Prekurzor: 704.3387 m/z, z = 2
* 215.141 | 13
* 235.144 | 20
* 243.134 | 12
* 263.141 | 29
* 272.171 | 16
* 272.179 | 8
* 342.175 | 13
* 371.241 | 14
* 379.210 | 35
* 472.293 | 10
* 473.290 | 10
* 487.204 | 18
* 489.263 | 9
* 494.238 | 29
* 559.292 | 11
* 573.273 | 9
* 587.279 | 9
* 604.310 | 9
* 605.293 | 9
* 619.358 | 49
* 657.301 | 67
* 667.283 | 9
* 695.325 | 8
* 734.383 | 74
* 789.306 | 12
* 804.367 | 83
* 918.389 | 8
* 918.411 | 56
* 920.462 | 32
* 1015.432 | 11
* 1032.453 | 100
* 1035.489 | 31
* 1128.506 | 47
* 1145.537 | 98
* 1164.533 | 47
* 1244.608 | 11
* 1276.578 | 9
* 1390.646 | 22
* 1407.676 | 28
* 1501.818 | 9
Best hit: YVLNNFYDGFR (confidence 99%)
Modifications: none | Theoretical neutral mass: 1406.6619 Da | Precursor mass error: +0.7 ppm | Intensity explained: 59% | Residues the ladder does not order: G9-R11
Fragment matches: 1032.453 (y8), 1145.537 (y9), 804.367 (y6), 657.301 (y5), 918.411 (y7), 1128.506 (y9-NH3), 379.210 (y3), 263.141 (b2), 494.238 (y4), 1407.676 (precursor), 235.144 (a2), 1015.432 (y8-NH3), 1244.608 (y10), 604.310 (b5), 573.273 (y9++), 587.279 (b5-NH3), 695.325 (precursor-H2O++)

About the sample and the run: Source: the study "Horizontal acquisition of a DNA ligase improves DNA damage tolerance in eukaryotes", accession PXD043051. Sampled organism(s): Adineta vaga. The sample: material: whole animal soluble protein extract. Digested with trypsin. The mass spectrometer used for acquisition was timsTOF Pro.